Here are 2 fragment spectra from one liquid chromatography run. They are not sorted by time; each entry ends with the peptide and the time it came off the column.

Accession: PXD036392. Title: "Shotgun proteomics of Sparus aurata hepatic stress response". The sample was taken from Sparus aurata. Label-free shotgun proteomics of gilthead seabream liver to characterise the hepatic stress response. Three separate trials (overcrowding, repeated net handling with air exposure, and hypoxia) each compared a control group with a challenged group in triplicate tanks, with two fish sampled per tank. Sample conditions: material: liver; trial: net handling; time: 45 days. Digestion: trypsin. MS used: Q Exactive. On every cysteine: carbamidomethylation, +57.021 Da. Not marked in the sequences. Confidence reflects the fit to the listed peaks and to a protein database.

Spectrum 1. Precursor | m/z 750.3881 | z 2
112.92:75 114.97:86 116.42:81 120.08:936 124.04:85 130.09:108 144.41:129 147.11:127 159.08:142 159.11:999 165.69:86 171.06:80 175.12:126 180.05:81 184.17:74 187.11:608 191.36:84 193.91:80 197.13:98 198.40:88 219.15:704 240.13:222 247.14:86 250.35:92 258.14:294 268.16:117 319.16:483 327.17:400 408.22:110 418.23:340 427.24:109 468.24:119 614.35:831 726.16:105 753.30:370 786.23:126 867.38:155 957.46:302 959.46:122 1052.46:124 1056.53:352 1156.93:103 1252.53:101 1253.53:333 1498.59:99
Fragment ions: y1 +K at 147.11 | y3 +GD at 319.16 | y4 +V at 418.23 | y6 +PV at 614.35 | y9 +NND at 957.46 | y10 +V at 1056.53 | b2 +SV at 187.11 | b3 +A at 258.14 | y1-NH3 at 130.09 | b3-H2O at 240.13 | b4-H2O at 327.17 | a2 at 159.11 | internal AS at 159.08 | internal PV at 197.13 | internal PVVGD at 468.24
Candidate: SVASVVNNDPVVGDK
ID confidence: 0.99
Lower-ranked matches: none close
Eluted at 53.3 min

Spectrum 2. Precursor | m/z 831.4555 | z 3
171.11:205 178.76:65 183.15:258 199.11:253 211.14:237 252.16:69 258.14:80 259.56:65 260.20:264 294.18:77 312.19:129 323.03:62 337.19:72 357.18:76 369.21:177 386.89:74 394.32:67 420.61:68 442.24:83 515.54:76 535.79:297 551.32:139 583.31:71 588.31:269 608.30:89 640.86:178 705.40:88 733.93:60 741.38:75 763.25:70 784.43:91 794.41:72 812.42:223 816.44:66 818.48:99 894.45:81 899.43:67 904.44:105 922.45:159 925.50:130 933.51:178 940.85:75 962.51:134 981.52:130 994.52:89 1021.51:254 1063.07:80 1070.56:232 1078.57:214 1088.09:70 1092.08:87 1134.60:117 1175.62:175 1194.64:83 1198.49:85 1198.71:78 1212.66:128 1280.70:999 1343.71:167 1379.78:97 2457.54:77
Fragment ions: y2 +IK at 260.20 | y6 at 705.40 | y7 +L at 818.48 | y8 +D at 933.51 | y9 +H at 1070.56 | y9²⁺ at 535.79 | y11 +PL at 1280.70 | y11²⁺ at 640.86 | y12 +V at 1379.78 | y14²⁺ +ST at 784.43 | y18²⁺ at 962.51 | b2 +TP at 199.11 | b3 +I at 312.19 | b4 +G at 369.21 | b8 at 741.38 | b9 +A at 812.42 | b10 +L at 925.50 | b13 +STV at 1212.66 | b3-H2O at 294.18 | b6-H2O at 551.32 | b9-H2O at 794.41 | b11-H2O at 994.52 | b13-H2O at 1194.64 | a2 at 171.11 | internal PI-CO at 183.15 | internal PI at 211.14 | internal IGS at 258.14 | internal LN(deam)GA at 357.18 | internal PIGSLN(deam) at 583.31
Candidate: TPIGSLN(deam)GALSTVPLHDLCSVVIK
ID confidence: 0.95
Lower-ranked matches: none close
Eluted at 137.0 min